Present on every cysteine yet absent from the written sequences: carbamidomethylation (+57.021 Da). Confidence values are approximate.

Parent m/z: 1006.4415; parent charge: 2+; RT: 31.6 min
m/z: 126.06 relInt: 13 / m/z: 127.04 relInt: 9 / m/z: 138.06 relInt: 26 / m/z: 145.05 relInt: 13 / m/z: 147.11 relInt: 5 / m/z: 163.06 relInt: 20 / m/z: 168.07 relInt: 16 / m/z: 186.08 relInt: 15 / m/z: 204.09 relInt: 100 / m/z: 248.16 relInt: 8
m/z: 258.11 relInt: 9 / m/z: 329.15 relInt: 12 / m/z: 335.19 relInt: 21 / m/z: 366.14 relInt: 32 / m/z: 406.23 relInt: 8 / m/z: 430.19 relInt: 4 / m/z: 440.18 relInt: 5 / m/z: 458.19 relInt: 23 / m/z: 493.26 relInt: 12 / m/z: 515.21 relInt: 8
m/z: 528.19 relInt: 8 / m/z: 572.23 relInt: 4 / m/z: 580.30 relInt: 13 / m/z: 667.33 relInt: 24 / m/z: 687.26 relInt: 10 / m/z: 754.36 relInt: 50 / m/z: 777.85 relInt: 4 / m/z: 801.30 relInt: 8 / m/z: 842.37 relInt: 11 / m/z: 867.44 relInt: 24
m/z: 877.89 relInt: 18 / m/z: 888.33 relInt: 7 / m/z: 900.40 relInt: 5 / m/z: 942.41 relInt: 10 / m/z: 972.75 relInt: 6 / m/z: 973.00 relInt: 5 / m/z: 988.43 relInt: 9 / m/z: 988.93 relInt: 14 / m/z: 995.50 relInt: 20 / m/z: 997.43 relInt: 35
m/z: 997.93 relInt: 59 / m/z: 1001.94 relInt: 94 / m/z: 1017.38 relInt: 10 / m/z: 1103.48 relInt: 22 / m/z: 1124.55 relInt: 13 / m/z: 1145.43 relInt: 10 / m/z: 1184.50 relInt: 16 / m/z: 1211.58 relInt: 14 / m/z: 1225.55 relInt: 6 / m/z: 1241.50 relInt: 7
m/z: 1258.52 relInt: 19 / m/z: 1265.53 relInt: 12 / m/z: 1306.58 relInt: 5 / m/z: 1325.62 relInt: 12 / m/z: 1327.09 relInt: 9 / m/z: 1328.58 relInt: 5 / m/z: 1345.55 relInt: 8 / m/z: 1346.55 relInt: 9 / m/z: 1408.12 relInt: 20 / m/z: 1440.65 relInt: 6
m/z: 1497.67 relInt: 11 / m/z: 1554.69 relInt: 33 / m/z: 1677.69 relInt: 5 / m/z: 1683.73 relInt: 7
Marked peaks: 147.11 -> y1+ +K | 248.16 -> y2+ +T | 335.19 -> y3+ +S | 406.23 -> y4+ +A | 493.26 -> y5+ +S | 580.30 -> y6+ +S | 667.33 -> y7+ +S | 754.36 -> y8+ +S | 867.44 -> y9+ +L | 995.50 -> y10+ +Q | 1124.55 -> y11+ +E | 1211.58 -> y12+ +S | 1325.62 -> y13+ +N | 1440.65 -> y14+ +D | 1497.67 -> y15+ +G | 1554.69 -> y16+ +G | 777.85 -> y16++ | 1683.73 -> y17+ +E | 842.37 -> y17++ | 877.89 -> y18++ +A | 942.41 -> y19++ +E | 258.11 -> b3+ +GAE | 329.15 -> b4+ +A | 458.19 -> b5+ +E | 515.21 -> b6+ +G | 572.23 -> b7+ +G | 687.26 -> b8+ +D | 801.30 -> b9+ +N | 888.33 -> b10+ +S | 1017.38 -> b11+ +E | 1145.43 -> b12+ +Q | 1258.52 -> b13+ +L | 1345.55 -> b14+ +S | 1677.69 -> b18+ | 440.18 -> b5-H2O+ | 1241.50 -> b13-NH3+ | 430.19 -> a5+ | 997.43 -> p-H2O++ | 997.93 -> p-NH3++ | 1346.55 -> b14+ iso1
Top candidate: GAEAEGGDNSEQLSSSSASTK
How sure: 99%
Chemical formula: C77H126N24O39 | Monoisotopic mass: 2010.8614 Da | Precursor mass error: +3.5 ppm | Matched intensity: 55% | Protein match: IQ motif and SEC7 domain-containing protein 3 (Iqsec3, Q3TES0) | Position in protein: 589-609 | Order not fixed by the main ion series: G1-A2

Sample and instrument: Experimental condition: organism: Mus musculus; material: brain; treatment: untreated; extract: MAX glycopeptide enrichment. Protease: trypsin. Fragmentation: HCD; instrument: Orbitrap Fusion Lumos.